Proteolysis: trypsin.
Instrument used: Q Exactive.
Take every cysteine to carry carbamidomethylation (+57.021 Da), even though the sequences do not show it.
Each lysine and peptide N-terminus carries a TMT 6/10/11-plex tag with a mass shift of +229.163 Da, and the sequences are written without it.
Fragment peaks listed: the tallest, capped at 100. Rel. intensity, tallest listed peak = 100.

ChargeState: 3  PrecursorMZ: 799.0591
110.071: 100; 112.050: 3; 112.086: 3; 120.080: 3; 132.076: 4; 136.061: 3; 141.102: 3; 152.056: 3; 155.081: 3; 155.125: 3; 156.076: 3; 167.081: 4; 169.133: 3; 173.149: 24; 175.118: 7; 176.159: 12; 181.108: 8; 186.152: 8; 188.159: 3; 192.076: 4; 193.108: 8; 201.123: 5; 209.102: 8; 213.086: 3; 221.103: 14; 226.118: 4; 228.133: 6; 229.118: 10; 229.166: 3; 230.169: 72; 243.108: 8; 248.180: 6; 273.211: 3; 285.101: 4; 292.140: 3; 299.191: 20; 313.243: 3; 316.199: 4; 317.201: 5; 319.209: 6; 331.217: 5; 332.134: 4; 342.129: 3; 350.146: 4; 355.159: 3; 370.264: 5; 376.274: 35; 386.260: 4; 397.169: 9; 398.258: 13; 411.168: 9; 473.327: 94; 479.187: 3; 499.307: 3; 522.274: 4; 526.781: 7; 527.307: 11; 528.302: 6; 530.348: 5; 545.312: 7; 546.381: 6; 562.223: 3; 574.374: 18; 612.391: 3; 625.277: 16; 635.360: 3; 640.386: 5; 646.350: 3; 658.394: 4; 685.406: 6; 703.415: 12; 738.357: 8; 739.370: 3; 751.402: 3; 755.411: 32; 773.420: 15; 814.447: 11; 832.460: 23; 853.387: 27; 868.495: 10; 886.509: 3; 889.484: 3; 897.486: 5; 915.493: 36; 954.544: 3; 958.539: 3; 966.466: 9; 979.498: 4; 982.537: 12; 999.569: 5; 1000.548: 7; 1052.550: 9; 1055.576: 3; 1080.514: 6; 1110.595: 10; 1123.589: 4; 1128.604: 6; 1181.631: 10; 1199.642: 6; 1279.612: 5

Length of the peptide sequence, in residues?
Its length is 16 residues.

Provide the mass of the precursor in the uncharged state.
2394.155 Da. Working: subtract the proton mass 1.00728 from the m/z, then multiply by 3.

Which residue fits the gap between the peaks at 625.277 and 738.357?
For a gap of 113.080, the match is leucine or isoleucine (L/I), with residue mass 113.084.

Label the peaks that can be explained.
376.274: y1, 473.327: y2, 574.374: y3, 703.415: y4, 832.460: y5, 979.498: y6, 397.169: b1, 625.277: b3, 738.357: b4, 853.387: b5, 966.466: b6, 1080.514: b7, 1279.612: b9, 685.406: y4-H2O, 814.447: y5-H2O, 915.493: y6-CH4SO, 1052.550: y7-CH4SO, 1123.589: y8-CH4SO, 398.258: b2-H3PO4, 640.386: b4-H3PO4, 755.411: b5-H3PO4, 868.495: b6-H3PO4, 982.537: b7-H3PO4, 1110.595: b8-H3PO4, 1181.631: b9-H3PO4, 181.108: internal AH-CO, 201.123: internal VE-CO, 209.102: internal AH, 228.133: internal LN, 229.118: internal VE, 243.108: internal NQ, 285.101: internal HM(+15.99), 110.071: Imm-H, 230.169: whole tag

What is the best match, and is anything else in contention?
1. S(+79.97)VELDLNQAHM(+15.99)EETPK (firm, 99%)

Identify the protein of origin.
Maternal embryonic leucine zipper kinase (MELK, Q14680), residues 505 to 520.

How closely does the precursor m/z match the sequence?
Expected m/z 799.0587; deviation +0.5 ppm.

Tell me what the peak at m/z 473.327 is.
m/z: 473.327 | Ion: y2 | Description: the last 2 residues (PK), charge 1+

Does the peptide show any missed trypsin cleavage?
No missed sites.